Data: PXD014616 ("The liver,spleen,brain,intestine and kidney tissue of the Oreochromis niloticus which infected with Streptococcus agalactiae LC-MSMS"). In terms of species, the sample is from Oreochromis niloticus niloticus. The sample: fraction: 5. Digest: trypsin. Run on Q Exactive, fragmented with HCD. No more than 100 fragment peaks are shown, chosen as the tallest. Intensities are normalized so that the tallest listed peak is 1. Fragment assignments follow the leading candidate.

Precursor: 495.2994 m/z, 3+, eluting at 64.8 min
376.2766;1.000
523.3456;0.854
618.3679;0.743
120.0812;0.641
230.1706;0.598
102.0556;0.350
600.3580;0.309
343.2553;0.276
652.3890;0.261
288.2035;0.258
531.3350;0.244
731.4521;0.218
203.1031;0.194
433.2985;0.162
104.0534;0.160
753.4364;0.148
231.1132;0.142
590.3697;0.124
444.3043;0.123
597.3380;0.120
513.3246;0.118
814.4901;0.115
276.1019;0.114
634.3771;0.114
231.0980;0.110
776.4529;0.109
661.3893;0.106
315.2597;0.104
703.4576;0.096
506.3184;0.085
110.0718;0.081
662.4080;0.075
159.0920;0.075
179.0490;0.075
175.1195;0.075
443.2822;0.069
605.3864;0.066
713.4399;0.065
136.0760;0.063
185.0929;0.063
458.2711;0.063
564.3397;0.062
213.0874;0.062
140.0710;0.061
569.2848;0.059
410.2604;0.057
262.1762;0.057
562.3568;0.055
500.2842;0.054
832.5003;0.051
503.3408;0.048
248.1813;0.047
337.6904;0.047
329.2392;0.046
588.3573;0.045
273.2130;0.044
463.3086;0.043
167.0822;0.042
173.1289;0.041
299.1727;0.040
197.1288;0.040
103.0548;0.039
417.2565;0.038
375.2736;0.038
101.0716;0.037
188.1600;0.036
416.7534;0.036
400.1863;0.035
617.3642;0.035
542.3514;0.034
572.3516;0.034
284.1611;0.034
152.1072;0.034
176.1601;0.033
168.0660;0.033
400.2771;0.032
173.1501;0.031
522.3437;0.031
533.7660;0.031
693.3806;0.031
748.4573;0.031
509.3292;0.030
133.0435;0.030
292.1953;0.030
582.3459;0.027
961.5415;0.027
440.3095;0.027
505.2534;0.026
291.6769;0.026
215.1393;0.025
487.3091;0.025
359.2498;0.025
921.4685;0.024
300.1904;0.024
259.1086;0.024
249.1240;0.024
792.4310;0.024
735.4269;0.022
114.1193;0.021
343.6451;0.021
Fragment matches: y1+ +K[+229.1629] (376.2766) | y2+ +F (523.3456) | y2++ (262.1762) | y3+ +E (652.3890) | y4+ +T (753.4364) | b1+ +[+229.1629]-L (343.2553) | b2+ +T (444.3043) | b3+ +S (531.3350) | b4+ +S (618.3679) | b5+ +L (731.4521) | b6+ +T (832.5003) | b7+ +E (961.5415) | y1-NH3+ (359.2498) | y2-NH3+ (506.3184) | y3-H2O+ (634.3771) | y4-H2O+ (735.4269) | b3-H2O+ (513.3246) | b4-H2O+ (600.3580) | b5-H2O+ (713.4399) | b6-H2O+ (814.4901) | a1+ (315.2597) | a3+ (503.3408) | a4+ (590.3697) | a5+ (703.4576) | internal LT-H2O (197.1288) | internal TE-CO (203.1031) | internal TE-H2O (213.0874) | internal LT (215.1393) | internal TE (231.0980) | imm E (102.0556) | imm F (120.0812) | cleaved tag (230.1706)
Putative IDs: {"[+229.1629]-LTSSLTEFK[+229.1629]": "confident, 99%"}
PTMs: a TMT 6/10/11-plex tag on the N-terminus and a TMT 6/10/11-plex tag on K9; Chemical formula: C62[13C]8H116N12[15N]2O20; Cleavages seen: 8 of 8; Organism: Oreochromis niloticus; Stretches of unproven order: none